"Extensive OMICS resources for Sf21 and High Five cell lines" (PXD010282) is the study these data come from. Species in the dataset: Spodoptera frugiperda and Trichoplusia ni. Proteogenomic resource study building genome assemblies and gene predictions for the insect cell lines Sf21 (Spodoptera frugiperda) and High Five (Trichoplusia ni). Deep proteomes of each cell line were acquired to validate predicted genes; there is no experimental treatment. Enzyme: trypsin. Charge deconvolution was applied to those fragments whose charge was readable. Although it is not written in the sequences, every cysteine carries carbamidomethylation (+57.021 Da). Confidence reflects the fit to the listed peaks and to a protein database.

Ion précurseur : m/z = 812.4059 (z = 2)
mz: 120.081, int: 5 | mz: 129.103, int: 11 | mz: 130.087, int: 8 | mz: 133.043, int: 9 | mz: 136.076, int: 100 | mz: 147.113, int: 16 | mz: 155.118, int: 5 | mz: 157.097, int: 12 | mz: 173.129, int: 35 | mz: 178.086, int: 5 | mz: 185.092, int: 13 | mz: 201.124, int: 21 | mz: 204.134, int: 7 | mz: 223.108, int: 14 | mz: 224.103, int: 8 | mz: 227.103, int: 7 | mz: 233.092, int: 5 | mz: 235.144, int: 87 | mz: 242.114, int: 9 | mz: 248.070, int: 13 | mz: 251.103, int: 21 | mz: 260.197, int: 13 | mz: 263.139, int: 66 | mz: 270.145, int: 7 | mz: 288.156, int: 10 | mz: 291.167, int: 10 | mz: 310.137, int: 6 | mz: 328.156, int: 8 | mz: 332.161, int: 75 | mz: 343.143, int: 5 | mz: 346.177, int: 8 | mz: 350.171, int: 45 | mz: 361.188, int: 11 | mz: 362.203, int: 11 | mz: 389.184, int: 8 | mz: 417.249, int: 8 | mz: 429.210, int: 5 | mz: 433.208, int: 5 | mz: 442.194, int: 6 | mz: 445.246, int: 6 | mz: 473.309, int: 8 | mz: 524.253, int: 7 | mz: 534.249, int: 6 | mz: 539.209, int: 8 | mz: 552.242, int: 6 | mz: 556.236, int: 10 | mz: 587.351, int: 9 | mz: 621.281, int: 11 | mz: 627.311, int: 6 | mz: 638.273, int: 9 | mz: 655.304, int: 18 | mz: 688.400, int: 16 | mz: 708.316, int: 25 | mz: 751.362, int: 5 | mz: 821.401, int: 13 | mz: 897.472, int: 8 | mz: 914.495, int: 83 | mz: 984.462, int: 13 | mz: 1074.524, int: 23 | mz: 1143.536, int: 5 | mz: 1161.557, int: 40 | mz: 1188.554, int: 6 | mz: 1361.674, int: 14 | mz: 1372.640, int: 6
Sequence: VYSISCPETNNVLK
Match confidence: 99%
Modified residues: only the fixed ones
Elemental formula: C70H114N18O24S
Calculated monoisotopic mass: 1622.7974 Da
Error: -0.1 ppm
Backbone bonds with an ion: 10 of 13
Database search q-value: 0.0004
Precursor neutral mass: 1622.797 Da
Order taken from the database: V1-Y2, P7-E8, N11-V12
Peak assignments:
  129.103 y1-H2O+
  130.087 y1-NH3+
  133.043 imm C(cam)
  136.076 imm Y
  147.113 y1+
  173.129 internal SI-CO
  201.124 internal SI
  223.108 internal YS-CO
  227.103 internal PE
  233.092 internal YS-H2O
  235.144 a2+
  248.070 internal SC
  251.103 internal YS
  260.197 y2+
  263.139 b2+
  270.145 internal SIS-H2O
  288.156 internal SIS
  332.161 b3-H2O+
  350.171 b3+
  429.210 internal TNNV
  442.194 internal PETN
  445.246 b4-H2O+
  473.309 y4+
  556.236 internal PETNN
  587.351 y5+
  655.304 internal PETNNV
  688.400 y6+
  897.472 y8-NH3+
  914.495 y8+
  1074.524 y9+
  1161.557 y10+
  1361.674 y12+